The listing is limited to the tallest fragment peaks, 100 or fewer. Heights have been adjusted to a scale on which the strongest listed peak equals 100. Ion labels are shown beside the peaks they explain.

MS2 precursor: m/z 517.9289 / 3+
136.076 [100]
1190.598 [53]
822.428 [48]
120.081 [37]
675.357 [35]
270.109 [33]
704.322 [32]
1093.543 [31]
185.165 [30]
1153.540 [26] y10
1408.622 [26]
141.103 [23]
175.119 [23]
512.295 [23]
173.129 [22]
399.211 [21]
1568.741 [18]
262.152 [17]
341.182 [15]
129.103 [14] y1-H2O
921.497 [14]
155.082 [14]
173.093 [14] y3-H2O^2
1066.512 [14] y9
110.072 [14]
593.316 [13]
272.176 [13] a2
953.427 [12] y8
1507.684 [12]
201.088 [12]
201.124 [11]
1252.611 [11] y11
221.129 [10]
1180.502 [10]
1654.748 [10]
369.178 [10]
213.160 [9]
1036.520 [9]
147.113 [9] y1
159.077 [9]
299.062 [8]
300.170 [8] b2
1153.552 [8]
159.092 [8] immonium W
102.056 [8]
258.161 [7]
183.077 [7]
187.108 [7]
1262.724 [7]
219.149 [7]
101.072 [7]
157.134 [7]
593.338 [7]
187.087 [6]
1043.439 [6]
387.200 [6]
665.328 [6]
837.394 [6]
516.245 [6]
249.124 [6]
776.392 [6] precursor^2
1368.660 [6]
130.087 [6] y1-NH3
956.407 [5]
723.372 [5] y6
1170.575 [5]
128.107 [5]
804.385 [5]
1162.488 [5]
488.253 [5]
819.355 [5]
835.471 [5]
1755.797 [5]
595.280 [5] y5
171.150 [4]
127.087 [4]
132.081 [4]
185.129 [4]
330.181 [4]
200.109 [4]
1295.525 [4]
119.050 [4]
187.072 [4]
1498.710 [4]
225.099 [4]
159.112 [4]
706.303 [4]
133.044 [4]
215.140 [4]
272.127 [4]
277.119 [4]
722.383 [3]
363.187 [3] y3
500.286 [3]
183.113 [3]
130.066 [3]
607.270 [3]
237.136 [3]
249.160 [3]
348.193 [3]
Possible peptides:
  LWVSLDDKTMTDK, probability 0.90
Modifications: none
Theoretical neutral mass: 1550.7650 Da
Precursor mass error: -0.1 ppm
Bond coverage: 8 of 12
Source protein: Eukaryotic translation initiation factor 4E, putative (Tb11.18.0004, Q386T3)
Organism: Trypanosoma brucei
Neutral mass: 1550.765 Da

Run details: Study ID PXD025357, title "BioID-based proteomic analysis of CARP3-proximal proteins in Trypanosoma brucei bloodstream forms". Source species: Trypanosoma brucei. Sample details: material: cells; time: bloodstream form. Protein digestion was performed with trypsin. Spectra from Q Exactive. Fragment m/z values are singly charged equivalents where a charge could be assigned, and as recorded otherwise.